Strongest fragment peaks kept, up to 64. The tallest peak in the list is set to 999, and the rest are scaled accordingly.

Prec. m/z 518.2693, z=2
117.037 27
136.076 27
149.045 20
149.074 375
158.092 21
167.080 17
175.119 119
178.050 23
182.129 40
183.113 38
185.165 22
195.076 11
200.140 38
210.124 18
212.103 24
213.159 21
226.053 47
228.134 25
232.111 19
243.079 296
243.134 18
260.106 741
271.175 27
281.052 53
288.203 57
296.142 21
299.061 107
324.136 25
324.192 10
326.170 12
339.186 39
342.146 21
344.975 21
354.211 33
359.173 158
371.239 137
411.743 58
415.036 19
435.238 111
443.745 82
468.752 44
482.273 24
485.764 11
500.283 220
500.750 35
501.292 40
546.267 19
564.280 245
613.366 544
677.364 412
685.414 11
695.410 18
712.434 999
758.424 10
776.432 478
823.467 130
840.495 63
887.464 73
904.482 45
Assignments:
712.43	y6-CH4SO
260.11	b2
613.37	y5-CH4SO
776.43	y6
677.36	y5
243.08	b2-NH3
564.28	y4
500.28	y4-CH4SO
359.17	b3
371.24	y3-CH4SO
175.12	y1
435.24	y3
443.75	y7-H2O++
887.46	y7-NH3
840.50	y7-CH4SO
288.20	y2
904.48	y7
339.19	y5++
200.14	int(QV-CO)
271.18	y2-NH3
228.13	int(QV)
185.17	int(VL-CO)
158.09	y1-NH3
342.15	b3-NH3
213.16	int(VL)
546.27	y4-H2O
232.11	a2
243.13	int(LE)
758.42	y6-H2O
ID: MQVLEM[Oxidation]IR [confident, 99%]
Mods: oxidation on M6 | Formula: C43H78N12O13S2 | Calculated mass: 1034.5253 Da | Precursor mass error: -1.2 ppm | From protein: Factor associated with metabolism and energy (CCDC198, Q9NVL8) | Position in protein: 154-161 | Organism: Homo sapiens | Measured neutral mass: 1034.524 Da | Order not fixed by the main ion series: none

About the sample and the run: The sample analysed here came from Homo sapiens. For digestion, trypsin was used. How were the ions fragmented? By HCD.